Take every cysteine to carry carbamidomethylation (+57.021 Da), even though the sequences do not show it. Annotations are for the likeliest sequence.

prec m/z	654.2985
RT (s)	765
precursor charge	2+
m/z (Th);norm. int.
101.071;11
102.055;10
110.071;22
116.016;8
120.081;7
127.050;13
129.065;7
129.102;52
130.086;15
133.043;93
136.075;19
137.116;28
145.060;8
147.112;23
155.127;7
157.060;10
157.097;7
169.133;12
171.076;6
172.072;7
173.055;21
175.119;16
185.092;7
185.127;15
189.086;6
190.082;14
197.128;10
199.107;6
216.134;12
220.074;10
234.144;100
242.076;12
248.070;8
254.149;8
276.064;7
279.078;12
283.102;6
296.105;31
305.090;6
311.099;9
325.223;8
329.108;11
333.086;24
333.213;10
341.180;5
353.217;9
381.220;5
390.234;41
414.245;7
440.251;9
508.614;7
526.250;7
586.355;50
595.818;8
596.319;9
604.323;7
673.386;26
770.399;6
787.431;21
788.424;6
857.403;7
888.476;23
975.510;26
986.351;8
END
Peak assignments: 147.112 [y1 +K], 234.144 [y2 +S], 333.213 [y3 +V], 390.234 [y4 +G], 586.355 [y6 +PV], 673.386 [y7 +S], 787.431 [y8 +N], 888.476 [y9 +T], 975.510 [y10 +S], 173.055 [b2 +GD], 333.086 [b3 +C], 129.102 [y1-H2O], 130.086 [y1-NH3], 216.134 [y2-H2O], 770.399 [y8-NH3], 145.060 [a2], 305.090 [a3], 157.097 [int. VG], 169.133 [int. PV-CO], 171.076 [int. ST-H2O], 185.092 [int. SP], 189.086 [int. ST], 197.128 [int. PV], 220.074 [int. CS-CO], 248.070 [int. CS], 254.149 [int. PVG], 276.064 [int. DC], 341.180 [int. SPVG], 353.217 [int. PVGV], 440.251 [int. PVGVS], 133.043 [imm C(cam)]
Peptide matches: {"GDCSTNSPVGVSK": "very strong, 99%"}
Modifications: only the fixed ones
Formula: C51H86N16O22S
Mass error: +0.1 ppm
Intensity explained: 65%
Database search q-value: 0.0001
Taxon: Homo sapiens
Measured neutral mass: 1306.582 Da
Order not fixed by the main ion series: G1-D2, P8-V9

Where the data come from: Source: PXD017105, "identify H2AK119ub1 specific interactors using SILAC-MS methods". Species sampled: Homo sapiens. The peptides result from digestion with trypsin. The mass spectrometer used was Q Exactive, with HCD as the fragmentation method.